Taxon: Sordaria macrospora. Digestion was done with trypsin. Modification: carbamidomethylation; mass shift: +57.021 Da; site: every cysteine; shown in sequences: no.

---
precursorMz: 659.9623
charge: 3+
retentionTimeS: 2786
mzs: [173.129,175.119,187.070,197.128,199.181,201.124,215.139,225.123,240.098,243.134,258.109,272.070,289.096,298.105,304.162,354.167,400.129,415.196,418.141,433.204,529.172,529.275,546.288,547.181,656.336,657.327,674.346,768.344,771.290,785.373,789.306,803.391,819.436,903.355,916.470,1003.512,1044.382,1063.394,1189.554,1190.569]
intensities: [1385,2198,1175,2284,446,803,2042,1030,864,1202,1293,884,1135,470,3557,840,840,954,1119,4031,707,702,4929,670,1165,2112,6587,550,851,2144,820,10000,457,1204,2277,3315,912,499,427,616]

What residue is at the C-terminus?
R, arginine.

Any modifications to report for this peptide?
None to report.

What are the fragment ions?
173.129 -> int. SL-CO, 175.119 -> y1, 187.070 -> int. EG, 201.124 -> int. SL, 215.139 -> a2, 225.123 -> b2-H2O, 240.098 -> int. QE-H2O, 243.134 -> b2, 258.109 -> int. QE, 289.096 -> int. CQ, 304.162 -> y2, 354.167 -> b3-H2O, 400.129 -> int. ECQ-H2O, 415.196 -> y3-H2O, 418.141 -> int. ECQ, 433.204 -> y3, 546.288 -> y4, 547.181 -> int. ECQE, 656.336 -> y5-H2O, 657.327 -> y5-NH3, 674.346 -> y5, 771.290 -> b6-H2O, 785.373 -> y6-H2O, 789.306 -> b6, 803.391 -> y6, 916.470 -> y7, 1003.512 -> y8

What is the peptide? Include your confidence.
EIECQEGESLEQLEER [0.99]

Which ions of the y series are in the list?
y1, y2, y3, y4, y5, y6, y7 and y8.

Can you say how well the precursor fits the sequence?
With a calculated m/z of 659.9617, the error comes to +0.9 ppm.

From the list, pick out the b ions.
b2 and b6.

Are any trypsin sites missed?
Missed cleavages: none.